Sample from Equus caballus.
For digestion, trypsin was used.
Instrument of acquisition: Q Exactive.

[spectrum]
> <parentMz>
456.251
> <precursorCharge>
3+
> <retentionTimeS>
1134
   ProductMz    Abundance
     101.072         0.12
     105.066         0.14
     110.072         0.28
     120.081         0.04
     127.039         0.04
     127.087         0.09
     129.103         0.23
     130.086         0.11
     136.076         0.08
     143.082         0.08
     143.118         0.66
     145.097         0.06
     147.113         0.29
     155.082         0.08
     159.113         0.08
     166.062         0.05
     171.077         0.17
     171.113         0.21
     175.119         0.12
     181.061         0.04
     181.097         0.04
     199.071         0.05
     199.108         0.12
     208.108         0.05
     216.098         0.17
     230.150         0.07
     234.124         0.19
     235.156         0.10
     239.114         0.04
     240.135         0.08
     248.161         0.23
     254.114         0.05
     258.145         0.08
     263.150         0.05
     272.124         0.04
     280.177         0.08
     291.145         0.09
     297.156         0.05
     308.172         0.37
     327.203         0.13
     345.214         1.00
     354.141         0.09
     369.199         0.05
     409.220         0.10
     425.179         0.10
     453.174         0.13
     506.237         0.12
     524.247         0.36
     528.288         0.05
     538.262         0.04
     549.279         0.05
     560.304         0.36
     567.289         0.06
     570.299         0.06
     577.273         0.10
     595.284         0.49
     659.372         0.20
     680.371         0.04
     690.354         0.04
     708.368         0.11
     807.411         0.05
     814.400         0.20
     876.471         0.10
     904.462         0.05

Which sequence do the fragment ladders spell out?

In neutral form, the 3+ precursor at m/z 456.251 has a mass of 1365.731 Da.

y ions, from the C-terminus, starting at water plus a proton (19.018):
y1 147.113: +128.095 = K
y2 248.161: +101.048 = T
y3 345.214: +97.053 = P
y5 560.304: +215.090 = maybe N + T, or Q + S; order not shown
y6 659.372: +99.068 = V
Whole peptide (MH+) minus the last y ion: 707.37 = a gap of unknown composition

b ladder from the N-terminus, baseline proton = 1.007:
b1 171.113: +170.106 = L/I with the terminal +57.02
b2 308.172: +137.059 = H
b3 409.220: +101.048 = T
b4 524.247: +115.027 = D
b5 595.284: +71.037 = A
b6 708.368: +113.084 = L/I

What the steps support is [Carbamidomethyl]-LHTDALV<gap 215.090>PTK; they leave the rest open. I and L are not distinguished.

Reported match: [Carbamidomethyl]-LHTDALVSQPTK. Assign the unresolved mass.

SQ weighs 215.091, for the gap of 215.090.
Its calculated mass is 1365.725 Da, and the precursor gives 1365.731.

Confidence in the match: 0.90
Ion assignments: 101.07 = immonium Q | 110.07 = immonium H | 129.10 = y1-H2O | 130.09 = y1-NH3 | 143.12 = a1 | 147.11 = y1 | 171.11 = b1 | 181.10 = internal PT-H2O | 199.11 = internal PT | 216.10 = internal SQ | 230.15 = y2-H2O | 239.11 = internal HT | 248.16 = y2 | 280.18 = a2 | 308.17 = b2 | 327.20 = y3-H2O | 345.21 = y3 | 354.14 = internal HTD | 409.22 = b3 | 425.18 = internal HTDA | 506.24 = b4-H2O | 524.25 = b4 | 560.30 = y5 | 567.29 = a5 | 577.27 = b5-H2O | 595.28 = b5 | 659.37 = y6 | 680.37 = a6 | 690.35 = b6-H2O | 708.37 = b6